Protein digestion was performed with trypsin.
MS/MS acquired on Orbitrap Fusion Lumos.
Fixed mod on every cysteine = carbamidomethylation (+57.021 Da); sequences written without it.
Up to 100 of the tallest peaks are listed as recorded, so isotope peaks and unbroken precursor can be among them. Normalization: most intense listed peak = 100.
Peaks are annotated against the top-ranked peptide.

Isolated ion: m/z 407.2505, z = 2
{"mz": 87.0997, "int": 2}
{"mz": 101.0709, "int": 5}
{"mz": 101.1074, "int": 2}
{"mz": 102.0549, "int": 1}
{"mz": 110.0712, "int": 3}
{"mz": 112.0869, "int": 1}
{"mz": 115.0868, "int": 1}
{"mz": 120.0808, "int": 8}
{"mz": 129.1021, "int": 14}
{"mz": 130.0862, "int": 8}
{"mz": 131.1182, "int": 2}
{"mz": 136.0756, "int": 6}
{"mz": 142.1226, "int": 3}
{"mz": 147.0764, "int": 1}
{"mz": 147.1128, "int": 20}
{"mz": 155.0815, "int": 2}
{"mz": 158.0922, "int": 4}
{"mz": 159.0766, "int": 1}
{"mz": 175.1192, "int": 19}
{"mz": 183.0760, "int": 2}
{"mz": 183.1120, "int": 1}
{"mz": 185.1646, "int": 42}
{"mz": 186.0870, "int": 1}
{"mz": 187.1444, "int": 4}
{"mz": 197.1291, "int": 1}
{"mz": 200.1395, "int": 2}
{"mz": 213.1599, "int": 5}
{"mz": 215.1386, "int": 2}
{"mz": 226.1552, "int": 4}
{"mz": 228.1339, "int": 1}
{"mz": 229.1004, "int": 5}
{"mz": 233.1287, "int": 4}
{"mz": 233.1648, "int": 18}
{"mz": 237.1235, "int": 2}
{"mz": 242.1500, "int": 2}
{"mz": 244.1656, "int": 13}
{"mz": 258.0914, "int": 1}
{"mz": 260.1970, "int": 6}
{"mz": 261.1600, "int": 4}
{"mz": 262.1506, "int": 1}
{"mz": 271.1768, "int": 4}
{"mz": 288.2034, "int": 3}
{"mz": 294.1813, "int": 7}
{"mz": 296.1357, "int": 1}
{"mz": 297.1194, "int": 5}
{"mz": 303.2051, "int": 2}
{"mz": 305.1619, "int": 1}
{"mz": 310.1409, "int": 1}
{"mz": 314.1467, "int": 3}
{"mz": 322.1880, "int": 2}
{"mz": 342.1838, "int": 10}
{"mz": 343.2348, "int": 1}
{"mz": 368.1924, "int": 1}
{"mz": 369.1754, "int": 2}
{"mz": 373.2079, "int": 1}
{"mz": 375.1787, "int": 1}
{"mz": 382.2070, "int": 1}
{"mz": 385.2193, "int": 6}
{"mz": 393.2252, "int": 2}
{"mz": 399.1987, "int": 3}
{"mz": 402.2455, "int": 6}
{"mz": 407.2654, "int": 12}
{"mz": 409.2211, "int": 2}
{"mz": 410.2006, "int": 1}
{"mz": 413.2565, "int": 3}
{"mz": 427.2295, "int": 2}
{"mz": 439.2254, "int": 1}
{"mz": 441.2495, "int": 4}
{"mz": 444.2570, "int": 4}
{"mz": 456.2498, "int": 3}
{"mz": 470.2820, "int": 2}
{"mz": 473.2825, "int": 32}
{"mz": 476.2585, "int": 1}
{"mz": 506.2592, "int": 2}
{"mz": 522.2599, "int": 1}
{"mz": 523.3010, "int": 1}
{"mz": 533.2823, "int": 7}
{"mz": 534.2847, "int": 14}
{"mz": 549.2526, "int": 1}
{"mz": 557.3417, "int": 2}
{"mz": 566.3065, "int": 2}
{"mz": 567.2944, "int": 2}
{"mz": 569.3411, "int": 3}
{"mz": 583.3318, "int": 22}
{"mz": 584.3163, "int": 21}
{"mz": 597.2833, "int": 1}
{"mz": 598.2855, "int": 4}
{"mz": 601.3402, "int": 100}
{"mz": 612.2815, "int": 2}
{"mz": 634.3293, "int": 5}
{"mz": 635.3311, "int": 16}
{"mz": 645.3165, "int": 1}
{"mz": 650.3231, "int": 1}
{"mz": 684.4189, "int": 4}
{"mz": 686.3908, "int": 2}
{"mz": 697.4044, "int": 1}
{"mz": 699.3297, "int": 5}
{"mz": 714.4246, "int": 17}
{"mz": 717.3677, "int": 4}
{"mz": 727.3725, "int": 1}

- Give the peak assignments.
  101.0709 [Q immonium] | 112.0869 [R-17 immonium] | 158.0922 [y1-17] | 175.1192 [y1] | 185.1646 [a2] | 186.0870 [internal AN] | 200.1395 [internal NL-28] | 213.1599 [b2] | 228.1339 [internal NL] | 242.1500 [internal IQ] | 271.1768 [y2-17] | 288.2034 [y2] | 314.1467 [internal QAN] | 385.2193 [y3-17] | 402.2455 [y3] | 427.2295 [internal IQAN] | 473.2825 [y4] | 584.3163 [y5-17] | 601.3402 [y5] | 697.4044 [y6-17] | 714.4246 [y6]

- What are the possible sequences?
  - VIQANLR (99%)